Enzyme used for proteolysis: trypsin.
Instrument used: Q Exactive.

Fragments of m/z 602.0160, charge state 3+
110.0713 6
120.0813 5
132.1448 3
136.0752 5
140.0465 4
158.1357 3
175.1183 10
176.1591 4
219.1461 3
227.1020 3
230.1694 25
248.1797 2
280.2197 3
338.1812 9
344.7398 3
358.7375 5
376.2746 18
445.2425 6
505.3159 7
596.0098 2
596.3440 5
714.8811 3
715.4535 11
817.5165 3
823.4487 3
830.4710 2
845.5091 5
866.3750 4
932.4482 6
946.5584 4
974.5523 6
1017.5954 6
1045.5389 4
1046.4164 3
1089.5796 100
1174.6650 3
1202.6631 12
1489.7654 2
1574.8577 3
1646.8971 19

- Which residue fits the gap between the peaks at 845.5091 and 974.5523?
  The interval measures 129.0432 and matches glutamate (E), residue mass 129.0426.

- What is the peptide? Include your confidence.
  (tmt)-K(tmt)EEEDIPEK(tmt)
Estimated probability: 0.99

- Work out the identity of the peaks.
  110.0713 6 ?
120.0813 5 ?
132.1448 3 ?
136.0752 5 ?
140.0465 4 ?
158.1357 3 ?
175.1183 10 ?
176.1591 4 ?
219.1461 3 ?
227.1020 3 internal PE
230.1694 25 whole tag
248.1797 2 ?
280.2197 3 ?
338.1812 9 ?
344.7398 3 ?
358.7375 5 b2^2
376.2746 18 y1
445.2425 6 ?
505.3159 7 y2
596.0098 2 parent-H2O^3
596.3440 5 parent-H2O^3 iso1
714.8811 3 b8^2
715.4535 11 y4
817.5165 3 a3
823.4487 3 ?
830.4710 2 y5
845.5091 5 b3
866.3750 4 ?
932.4482 6 ?
946.5584 4 a4
974.5523 6 b4
1017.5954 6 ?
1045.5389 4 ?
1046.4164 3 ?
1089.5796 100 b5
1174.6650 3 a6
1202.6631 12 b6
1489.7654 2 ?
1574.8577 3 ?
1646.8971 19 ?

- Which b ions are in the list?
  b2, b3, b4, b5, b6 and b8.

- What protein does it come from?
  RanBD1 domain-containing protein (NEMVEDRAFT_v1g185023, A7S303), residues 217 to 225.